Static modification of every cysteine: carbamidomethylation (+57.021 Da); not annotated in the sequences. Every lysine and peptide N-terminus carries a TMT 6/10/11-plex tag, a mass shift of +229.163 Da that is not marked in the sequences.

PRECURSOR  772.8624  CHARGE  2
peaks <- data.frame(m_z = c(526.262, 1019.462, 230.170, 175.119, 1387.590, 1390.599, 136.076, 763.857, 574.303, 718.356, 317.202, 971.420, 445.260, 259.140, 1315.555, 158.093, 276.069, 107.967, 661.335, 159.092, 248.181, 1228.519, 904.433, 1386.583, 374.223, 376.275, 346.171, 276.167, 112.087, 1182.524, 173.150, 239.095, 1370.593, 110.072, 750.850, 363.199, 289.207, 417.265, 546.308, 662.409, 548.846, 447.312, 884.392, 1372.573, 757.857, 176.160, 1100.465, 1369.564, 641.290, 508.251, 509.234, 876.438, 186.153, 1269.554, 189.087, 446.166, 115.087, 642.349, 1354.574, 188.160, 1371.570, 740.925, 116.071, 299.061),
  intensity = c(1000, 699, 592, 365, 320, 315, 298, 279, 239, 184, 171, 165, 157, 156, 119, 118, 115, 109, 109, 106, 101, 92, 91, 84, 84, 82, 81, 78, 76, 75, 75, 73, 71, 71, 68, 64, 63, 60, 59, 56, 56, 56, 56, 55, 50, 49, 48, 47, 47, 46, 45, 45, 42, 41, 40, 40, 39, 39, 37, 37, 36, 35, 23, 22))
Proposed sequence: SGAESGWDYSTR 0.99
Modifications: only the fixed ones | Matched intensity: 73% | Bonds covered: 11 of 11 | Protein: Trehalase (A0A8F9RAK8)
Peak annotations: imm(R-17) at 112.087 | imm(Y) at 136.076 | y_1-17 at 158.093 | imm(W) at 159.092 | y_1 at 175.119 | ST internal at 189.087 | tag ion at 230.170 | y_2-17 at 259.140 | y_2 at 276.167 | a_1 at 289.207 | b_1 at 317.202 | y_3-17 at 346.171 | y_3 at 363.199 | b_2 at 374.223 | a_3 at 417.265 | b_3 at 445.260 | SGWD internal at 446.166 | y_4-18 at 508.251 | y_4-17 at 509.234 | y_4 at 526.262 | a_4 at 546.308 | b_4 at 574.303 | y_5 at 641.290 | b_5 at 661.335 | b_6 at 718.356 | p-18^2+ at 763.857 | a_7 at 876.438 | y_7 at 884.392 | b_7 at 904.433 | y_8 at 971.420 | b_8 at 1019.462 | y_9 at 1100.465 | b_9 at 1182.524 | y_11 at 1228.519 | b_10 at 1269.554 | b_11 at 1370.593

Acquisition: The material is from Eriocheir sinensis. Proteome profiling of the androgenic gland of the Chinese mitten crab, part of a genome project that combined multiple omics to study sexual development. Androgenic gland samples from three crabs were analysed with no experimental groups. Proteins were digested with trypsin. Peptides were fragmented with HCD and the spectra were recorded on Q Exactive HF.